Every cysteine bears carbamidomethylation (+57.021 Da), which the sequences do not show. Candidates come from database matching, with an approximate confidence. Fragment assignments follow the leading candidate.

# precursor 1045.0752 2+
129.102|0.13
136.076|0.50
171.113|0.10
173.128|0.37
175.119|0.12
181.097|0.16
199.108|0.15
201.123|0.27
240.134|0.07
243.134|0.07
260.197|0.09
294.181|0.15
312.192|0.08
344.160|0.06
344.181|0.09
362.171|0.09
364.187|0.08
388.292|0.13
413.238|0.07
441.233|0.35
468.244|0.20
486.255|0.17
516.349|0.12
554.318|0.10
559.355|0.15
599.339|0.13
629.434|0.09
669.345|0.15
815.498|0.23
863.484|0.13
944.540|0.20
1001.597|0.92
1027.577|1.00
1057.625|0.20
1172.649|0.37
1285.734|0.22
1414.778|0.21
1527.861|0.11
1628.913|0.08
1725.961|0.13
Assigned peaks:
- 129.102: y1-H2O
- 136.076: imm Y
- 171.113: PT-CO internal
- 173.128: a2
- 181.097: PT-H2O internal
- 199.108: PT internal
- 201.123: b2
- 243.134: LE internal
- 260.197: y2
- 294.181: PTL-H2O internal
- 312.192: PTL internal
- 344.160: YPT-H2O internal
- 344.181: TLE internal
- 362.171: YPT internal
- 364.187: b3
- 388.292: y3
- 441.233: PTLE internal
- 516.349: y4
- 554.318: PTLEI internal
- 629.434: y5
- 669.345: PTLEID internal
- 815.498: y7
- 863.484: y15^2
- 944.540: y8
- 1057.625: y9
- 1172.649: y10
- 1285.734: y11
- 1414.778: y12
- 1527.861: y13
- 1628.913: y14
- 1725.961: y15
Top hit: SIYPTLEIDIEGELQKLK, probability 99%
Molecular formula: C95H157N21O31
Monoisotopic mass: 2088.1354 Da
Error: +0.2 ppm
Intensity explained: 65%
Backbone bonds with an ion: 14 of 17
Protein match: Adenylosuccinate synthetase isozyme 2 (ADSS2, P30520)
Residues: 204-221
Protein's organism: Homo sapiens
Order taken from the database: S1-I2, G12-E13, L17-K18

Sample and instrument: This sample is of Homo sapiens origin. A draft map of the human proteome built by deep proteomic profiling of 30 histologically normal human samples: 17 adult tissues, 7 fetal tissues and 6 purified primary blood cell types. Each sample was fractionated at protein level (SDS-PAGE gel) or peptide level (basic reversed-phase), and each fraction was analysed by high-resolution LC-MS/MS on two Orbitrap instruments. The sample: clinical group: histologically normal; time: fetal; material: ovary; extract: basic reversed-phase peptide fractionation; method: basic reversed-phase fractionation, LTQ Orbitrap Elite; fraction: 14. The peptides come from proteins digested with trypsin. How were the ions fragmented? By HCD.